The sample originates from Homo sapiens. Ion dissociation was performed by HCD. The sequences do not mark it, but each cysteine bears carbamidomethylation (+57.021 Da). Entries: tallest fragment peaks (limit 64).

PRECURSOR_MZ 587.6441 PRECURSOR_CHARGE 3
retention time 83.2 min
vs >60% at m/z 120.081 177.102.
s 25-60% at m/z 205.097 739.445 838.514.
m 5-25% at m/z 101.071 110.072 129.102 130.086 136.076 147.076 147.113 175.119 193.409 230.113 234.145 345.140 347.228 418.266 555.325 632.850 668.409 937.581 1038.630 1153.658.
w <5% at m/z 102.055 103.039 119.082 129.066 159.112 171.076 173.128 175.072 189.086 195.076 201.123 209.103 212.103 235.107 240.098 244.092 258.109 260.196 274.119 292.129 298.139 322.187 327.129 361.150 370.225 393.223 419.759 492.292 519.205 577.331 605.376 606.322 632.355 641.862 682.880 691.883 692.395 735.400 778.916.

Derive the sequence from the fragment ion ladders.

The 3+ precursor at m/z 587.6441 corresponds to a neutral mass of 1759.910 Da.

Reading the y ions from the C-terminus, with water plus a proton (19.018) as the start:
y1 147.113: +128.095 = K
y2 234.145: +87.032 = S
y3 347.228: +113.083 = L/I
y4 418.266: +71.038 = A
y5 555.325: +137.059 = H
y6 668.409: +113.084 = L/I
y7 739.445: +71.036 = A
y8 838.514: +99.069 = V
y9 937.581: +99.067 = V
y10 1038.630: +101.049 = T
y11 1153.658: +115.028 = D
Last y ion to whole peptide (MH+): 607.26 = residues not identified by this step

b ions, from the N-terminus, starting at a proton (1.007):
b2 205.097: +204.090 = a gap (could be F + G, in either order)
b3 292.129: +87.032 = S

The complement of y 1153.658 lies 316.14 from b 292.129: a gap (could be C(+57.02) + R, in either order)

What the steps support is [204.090]S[316.14]DTVVALHALSK; they leave the rest open. Any L could be I.

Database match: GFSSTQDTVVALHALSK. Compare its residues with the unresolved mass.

204.090 Da is GF, whose residues add up to 204.090.
316.14 Da is STQ, whose residues add up to 316.138.
Calculated mass 1759.910 Da; observed 1759.910 Da.

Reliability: 0.99
Peaks accounted for: 177.102 = a2 | 120.081 = imm(F) | 838.514 = y8 | 205.097 = b2 | 739.445 = y7 | 1153.658 = y11 | 555.325 = y5 | 668.409 = y6 | 1038.630 = y10 | 129.102 = y1-H2O | 937.581 = y9 | 418.266 = y4 | 234.145 = y2 | 147.113 = y1 | 230.113 = TQ internal | 345.140 = TQD internal | 130.086 = y1-NH3 | 632.850 = y12-NH3^2 | 110.072 = imm(H) | 101.071 = imm(Q) | 347.228 = y3 | 147.076 = SS-CO internal | 778.916 = y15^2 | 292.129 = b3 | 175.072 = SS internal | 322.187 = ALH internal | 327.129 = TQD-H2O internal | 212.103 = TQ-H2O internal | 632.355 = y12-H2O^2 | 244.092 = QD internal | 691.883 = y13^2 | 171.076 = ST-H2O internal | 419.759 = y8^2 | 393.223 = ALHA internal | 274.119 = b3-H2O | 235.107 = FS internal | 577.331 = y11^2 | 370.225 = y7^2 | 735.400 = y14^2 | 682.880 = y13-H2O^2 | 201.123 = y4-NH3^2 | 189.086 = ST internal | 209.103 = HA internal | 361.150 = b4-H2O